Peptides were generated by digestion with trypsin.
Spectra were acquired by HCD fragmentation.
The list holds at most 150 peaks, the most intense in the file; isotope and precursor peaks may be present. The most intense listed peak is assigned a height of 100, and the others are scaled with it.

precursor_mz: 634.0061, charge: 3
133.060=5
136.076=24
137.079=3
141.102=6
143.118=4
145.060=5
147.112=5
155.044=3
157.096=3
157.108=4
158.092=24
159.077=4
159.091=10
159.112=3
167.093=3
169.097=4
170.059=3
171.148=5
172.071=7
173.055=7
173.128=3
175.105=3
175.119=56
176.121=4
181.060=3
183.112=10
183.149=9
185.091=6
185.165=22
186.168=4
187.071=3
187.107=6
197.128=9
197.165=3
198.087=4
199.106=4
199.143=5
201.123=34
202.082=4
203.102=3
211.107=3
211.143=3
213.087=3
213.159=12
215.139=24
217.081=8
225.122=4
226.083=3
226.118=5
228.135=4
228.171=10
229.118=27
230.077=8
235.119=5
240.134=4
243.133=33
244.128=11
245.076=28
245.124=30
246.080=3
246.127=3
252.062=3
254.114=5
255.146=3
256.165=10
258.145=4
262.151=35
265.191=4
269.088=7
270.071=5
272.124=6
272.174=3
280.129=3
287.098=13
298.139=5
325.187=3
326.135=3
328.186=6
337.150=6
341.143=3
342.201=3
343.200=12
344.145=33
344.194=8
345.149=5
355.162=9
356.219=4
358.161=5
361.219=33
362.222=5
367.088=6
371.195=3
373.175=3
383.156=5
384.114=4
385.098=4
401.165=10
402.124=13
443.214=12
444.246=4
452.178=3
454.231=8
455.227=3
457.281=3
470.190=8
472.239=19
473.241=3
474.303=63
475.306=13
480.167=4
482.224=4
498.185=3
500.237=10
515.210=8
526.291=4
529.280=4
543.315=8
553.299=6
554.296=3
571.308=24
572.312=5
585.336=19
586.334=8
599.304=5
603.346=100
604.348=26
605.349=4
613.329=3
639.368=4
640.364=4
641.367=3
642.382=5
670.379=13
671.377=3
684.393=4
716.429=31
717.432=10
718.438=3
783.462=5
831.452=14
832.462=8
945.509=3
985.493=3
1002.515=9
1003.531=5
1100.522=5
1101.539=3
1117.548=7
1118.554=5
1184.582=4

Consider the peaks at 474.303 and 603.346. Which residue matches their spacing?
The residue matching the gap of 129.043 is glutamate (E), residue mass 129.043.

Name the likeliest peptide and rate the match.
VKDEVVLDGNDIELVSR
Confidence: 99%

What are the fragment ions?
internal-DG-CO at 145.060, y(1)-H2O at 157.108, y(1)-NH3 at 158.092, internal-VS-CO at 159.112, internal-VS-H2O at 169.097, internal-VV-CO at 171.148, internal-GN at 172.071, internal-DG at 173.055, y(1) at 175.119, y(1) isotope at 176.121, internal-VL-CO at 185.165, internal-VL-CO isotope at 186.168, internal-VS at 187.107, internal-VV at 199.143, internal-EV-CO at 201.123, internal-ND-CO at 202.082, internal-EV-H2O at 211.107, b(2)-NH3 at 211.143, internal-VL at 213.159, internal-IE-CO at 215.139, internal-DE-CO at 217.081, internal-IE-H2O at 225.122, b(2) at 228.171, internal-EV at 229.118, internal-ND at 230.077, internal-IE at 243.133, internal-KD at 244.128, internal-DE at 245.076, y(2)-NH3 at 245.124, internal-DE isotope at 246.080, y(2)-NH3 isotope at 246.127, y(2) at 262.151, internal-DGN at 287.098, b(3)-H2O at 325.187, internal-DEV-H2O at 326.135, internal-EVV at 328.186, internal-ELV at 342.201, b(3) at 343.200, internal-DEV at 344.145, y(3)-NH3 at 344.194, internal-DEV isotope at 345.149, internal-IEL at 356.219, internal-DIE at 358.161, y(3) at 361.219, y(3) isotope at 362.222, internal-DGND at 402.124, internal-DEVV at 443.214, a(4) at 444.246, b(4)-H2O at 454.231, y(4)-NH3 at 457.281, b(4) at 472.239, b(4) isotope at 473.241, y(4) at 474.303, y(4) isotope at 475.306, a(5) at 543.315, b(5)-H2O at 553.299, b(5) at 571.308, b(5) isotope at 572.312, y(5)-H2O at 585.336, y(5)-H2O isotope at 586.334, y(5) at 603.346, y(5) isotope at 604.348, y(5) 2nd isotope at 605.349, a(6) at 642.382, b(6) at 670.379, b(6) isotope at 671.377, y(6) at 716.429, y(6) isotope at 717.432, y(6) 2nd isotope at 718.438, b(7) at 783.462, y(7) at 831.452, y(7) isotope at 832.462, y(9)-NH3 at 985.493, y(9) at 1002.515, y(10)-NH3 at 1100.522, y(10) at 1117.548, y(10) isotope at 1118.554, b(11) at 1184.582

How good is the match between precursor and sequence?
The deviation from the calculated m/z of 634.0056 is +0.8 ppm.

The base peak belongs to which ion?
The ion y(5) gives the peak at m/z 603.346; it corresponds to the last 5 residues (ELVSR), charge 1+.

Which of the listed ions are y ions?
y1, y2, y3, y4, y5, y6, y7, y9 and y10.

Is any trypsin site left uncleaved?
Uncut after K2; total 1.